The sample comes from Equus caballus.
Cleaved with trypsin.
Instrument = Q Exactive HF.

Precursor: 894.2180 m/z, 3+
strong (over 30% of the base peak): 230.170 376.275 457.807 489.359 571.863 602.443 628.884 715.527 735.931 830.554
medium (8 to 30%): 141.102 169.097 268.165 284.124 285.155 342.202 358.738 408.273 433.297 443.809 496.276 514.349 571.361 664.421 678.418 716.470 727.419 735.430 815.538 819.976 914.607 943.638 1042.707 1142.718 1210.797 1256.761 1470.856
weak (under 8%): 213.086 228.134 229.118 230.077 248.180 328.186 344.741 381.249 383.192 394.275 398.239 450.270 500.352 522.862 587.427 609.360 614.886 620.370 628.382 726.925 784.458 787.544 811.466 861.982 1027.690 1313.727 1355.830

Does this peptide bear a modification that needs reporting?
The answer is yes: a TMT 6/10/11-plex tag on the N-terminus, a TMT 6/10/11-plex tag on K1 and a TMT 6/10/11-plex tag on K18.

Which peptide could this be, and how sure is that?
1. (+229.16)-K(+229.16)EVVLDNVDPAVLDLIIK(+229.16), high

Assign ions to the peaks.
- 376.28: y1
- 489.36: y2
- 602.44: y3
- 715.53: y4
- 830.55: y5
- 943.64: y6
- 1042.71: y7
- 1210.80: y9
- 587.43: b1
- 716.47: b2
- 358.74: b2++
- 815.54: b3
- 408.27: b3++
- 914.61: b4
- 457.81: b4++
- 1027.69: b5
- 514.35: b5++
- 1142.72: b6
- 571.86: b6++
- 1256.76: b7
- 628.88: b7++
- 1355.83: b8
- 678.42: b8++
- 1470.86: b9
- 735.93: b9++
- 784.46: b10++
- 819.98: b11++
- 620.37: b7-NH3++
- 726.93: b9-H2O++
- 727.42: b9-NH3++
- 811.47: b11-NH3++
- 787.54: a3
- 141.10: int PA-CO
- 169.10: int PA
- 213.09: int DP
- 229.12: int EV
- 230.08: int DN
- 268.17: int PAV
- 284.12: int DPA
- 328.19: int EVV
- 342.20: int LDL
- 381.25: int PAVL
- 383.19: int VDPA
- 496.28: int PAVLD
- 609.36: int PAVLDL
- 230.17: tag ion

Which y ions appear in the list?
y1, y2, y3, y4, y5, y6, y7 and y9.

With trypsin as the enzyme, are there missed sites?
Missed cleavage count: 1; located after K1.